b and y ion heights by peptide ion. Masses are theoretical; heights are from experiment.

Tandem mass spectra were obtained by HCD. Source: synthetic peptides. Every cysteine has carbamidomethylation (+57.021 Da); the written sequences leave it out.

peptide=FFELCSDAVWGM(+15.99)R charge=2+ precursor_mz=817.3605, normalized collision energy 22
175.119 8 y1
295.144 53 b2
322.154 6 y2
379.176 54 y3
424.187 76 b3
537.271 29 b4
549.229 7 y9++
565.255 100 y4
605.771 11 y10++
664.324 27 y5
670.292 26 y11++
697.301 22 b5
735.361 23 y6
743.826 13 y12++
784.333 6 b6
850.388 23 y7
899.360 10 b7
937.420 71 y8
970.398 16 b8
1069.466 37 b9
1097.450 100 y9
1210.534 56 y10
1255.545 19 b10
1339.577 36 y11
1459.602 2 b12

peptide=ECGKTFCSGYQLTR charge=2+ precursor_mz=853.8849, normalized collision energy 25
175.119 10 y1
276.167 14 y2
290.081 23 b2
347.102 8 b3
389.251 12 y3
475.197 12 b4
517.309 11 y4
576.245 13 b5
680.373 7 y5
680.838 16 y11++
709.348 60 y12++
723.313 12 b6
737.394 22 y6
789.364 51 y13++
824.426 27 y7
883.344 7 b7
984.457 47 y8
1131.525 54 y9
1190.460 6 b10
1232.573 100 y10
1318.519 5 b11
1417.689 18 y12
1431.603 9 b12

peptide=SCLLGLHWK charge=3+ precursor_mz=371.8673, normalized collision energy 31
147.113 8 y1
235.629 10 y3++
248.070 30 b2
292.171 4 y4++
320.682 14 y5++
333.192 43 y2
361.154 5 b3
377.224 20 y6++
470.251 44 y3
513.781 1 y8++
583.335 9 y4
640.357 100 y5
753.441 50 y6
866.525 3 y7

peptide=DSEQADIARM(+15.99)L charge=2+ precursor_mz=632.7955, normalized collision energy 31
132.102 3 y1
203.066 22 b2
279.137 10 y2
332.109 17 b3
435.238 29 y3
460.167 15 b4
467.245 2 y8++
493.731 2 b9++
506.276 79 y4
531.205 15 b5
619.360 51 y5
646.231 8 b6
734.387 88 y6
805.424 100 y7
933.482 38 y8
986.454 11 b9
1062.525 6 y9
1133.489 2 b10

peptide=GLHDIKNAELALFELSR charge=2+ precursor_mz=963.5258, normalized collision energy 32
175.119 8 y1
262.151 5 y2
308.172 32 b3
375.235 11 y3
423.199 100 b4
504.278 7 y4
536.283 49 b5
651.346 13 y5
664.378 8 b6
695.888 3 y12++
752.430 2 y13++
764.430 9 y6
778.421 6 b7
809.944 3 y14++
835.467 16 y7
849.458 8 b8
878.473 30 y15++
935.015 1 y16++
948.551 17 y8
978.500 6 b9
1077.594 17 y9
1091.584 3 b10
1148.631 23 y10
1162.621 3 b11
1262.674 52 y11
1275.706 1 b12
1390.769 39 y12
1422.774 1 b13
1503.853 13 y13
1618.880 10 y14

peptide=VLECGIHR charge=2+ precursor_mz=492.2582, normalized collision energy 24
175.119 13 y1
213.160 49 b2
312.178 13 y2
321.661 6 y5++
342.202 9 b3
386.182 34 y6++
425.262 3 y3
442.724 59 y7++
482.283 20 y4
502.233 2 b4
559.254 2 b5
642.314 39 y5
672.339 2 b6
771.357 100 y6
809.397 5 b7
884.441 13 y7

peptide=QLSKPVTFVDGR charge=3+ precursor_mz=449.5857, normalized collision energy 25
175.119 12 y1
223.622 9 y4++
232.140 56 y2
242.150 8 b2
297.156 16 y5++
327.203 2 b6++
347.167 71 y3
347.680 9 y6++
377.727 2 b7++
445.740 20 y8++
446.236 100 y4
509.788 4 y9++
553.304 25 y10++
558.308 2 b10++
593.304 73 y5
609.846 7 y11++
694.352 41 y6
793.420 3 y7
890.473 25 y8

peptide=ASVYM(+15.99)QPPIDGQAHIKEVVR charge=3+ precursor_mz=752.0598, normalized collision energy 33
159.076 2 b2
175.119 4 y1
258.145 3 b3
274.187 1 y2
373.256 3 y3
421.208 3 b4
440.772 2 y7++
476.290 1 y8++
502.298 3 y4
568.244 2 b5
568.830 8 y10++
626.344 5 y11++
630.393 6 y5
682.886 3 y12++
696.302 2 b6
731.412 26 y13++
743.477 4 y6
779.939 100 y14++
843.968 2 y15++
880.536 6 y7
917.486 4 y16++
951.573 4 y8
999.017 2 y17++
1136.653 7 y10
1251.680 4 y11
1364.765 2 y12
1461.817 4 y13
1558.870 2 y14

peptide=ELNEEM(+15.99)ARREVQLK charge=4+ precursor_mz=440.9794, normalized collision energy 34
147.113 100 y1
243.134 14 b2
260.197 33 y2
333.873 7 y8+++
357.177 3 b3
382.885 21 y9+++
386.737 4 y6++
388.255 2 y3
425.899 40 y10+++
468.914 45 y11+++
487.324 4 y4
500.307 8 y8++
506.928 52 y12+++
573.272 20 b9++
687.328 11 b11++
702.867 17 y11++
759.888 4 y12++